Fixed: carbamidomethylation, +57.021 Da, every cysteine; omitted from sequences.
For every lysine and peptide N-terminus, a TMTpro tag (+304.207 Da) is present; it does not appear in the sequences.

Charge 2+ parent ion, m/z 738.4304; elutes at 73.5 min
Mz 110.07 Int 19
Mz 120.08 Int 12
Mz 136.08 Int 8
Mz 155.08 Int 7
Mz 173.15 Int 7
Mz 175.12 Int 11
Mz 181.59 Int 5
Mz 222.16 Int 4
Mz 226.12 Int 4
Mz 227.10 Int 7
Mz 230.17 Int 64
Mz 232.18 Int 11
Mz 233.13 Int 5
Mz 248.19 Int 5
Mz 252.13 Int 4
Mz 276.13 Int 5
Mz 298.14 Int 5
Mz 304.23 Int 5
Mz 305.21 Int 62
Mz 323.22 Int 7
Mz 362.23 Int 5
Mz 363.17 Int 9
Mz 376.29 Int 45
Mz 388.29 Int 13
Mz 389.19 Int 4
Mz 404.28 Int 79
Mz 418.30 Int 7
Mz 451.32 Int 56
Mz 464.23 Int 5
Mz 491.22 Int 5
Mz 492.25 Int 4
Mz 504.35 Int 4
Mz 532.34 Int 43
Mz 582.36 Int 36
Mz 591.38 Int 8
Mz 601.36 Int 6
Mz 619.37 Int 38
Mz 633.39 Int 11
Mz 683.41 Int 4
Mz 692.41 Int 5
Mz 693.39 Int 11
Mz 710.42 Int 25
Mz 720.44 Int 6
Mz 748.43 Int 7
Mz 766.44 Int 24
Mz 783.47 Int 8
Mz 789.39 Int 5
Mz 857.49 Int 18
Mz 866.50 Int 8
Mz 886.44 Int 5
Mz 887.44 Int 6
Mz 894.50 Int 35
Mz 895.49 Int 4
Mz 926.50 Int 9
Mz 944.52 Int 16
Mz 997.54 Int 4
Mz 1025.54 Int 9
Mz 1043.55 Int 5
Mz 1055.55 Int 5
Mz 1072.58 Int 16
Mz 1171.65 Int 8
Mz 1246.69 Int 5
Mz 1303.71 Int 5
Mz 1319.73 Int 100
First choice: VQSFQMK (99%)
Formula: C54[13C]14H112N12[15N]4O17S
Precursor mass error: -0.0 ppm
Intensity explained: 60%
Bond coverage: 6 of 6
Measured neutral mass: 1474.846 Da
Residues the ladder does not order: none
Peak identities: [(120.08, "imm(F)"), (276.13, "int FQ"), (305.21, "intact tag"), (363.17, "int QSF"), (376.29, "a1"), (404.28, "b1"), (451.32, "y1"), (491.22, "int QSFQ"), (504.35, "a2"), (532.34, "b2"), (582.36, "y2"), (591.38, "a3"), (601.36, "b3-H2O"), (619.37, "b3"), (692.41, "y3-H2O"), (693.39, "y3-NH3"), (710.42, "y3"), (748.43, "b4-H2O"), (766.44, "b4"), (857.49, "y4"), (866.50, "a5"), (894.50, "b5"), (944.52, "y5"), (997.54, "a6"), (1025.54, "b6"), (1055.55, "y6-NH3"), (1072.58, "y6")]

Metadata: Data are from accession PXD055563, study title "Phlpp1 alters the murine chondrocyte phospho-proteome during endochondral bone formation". Species of origin: Mus musculus. Sample details: material: chondrocytes; extract: total protein (unenriched); fraction: 04. enzyme=trypsin. Mass spectrometer used: Orbitrap Fusion Lumos.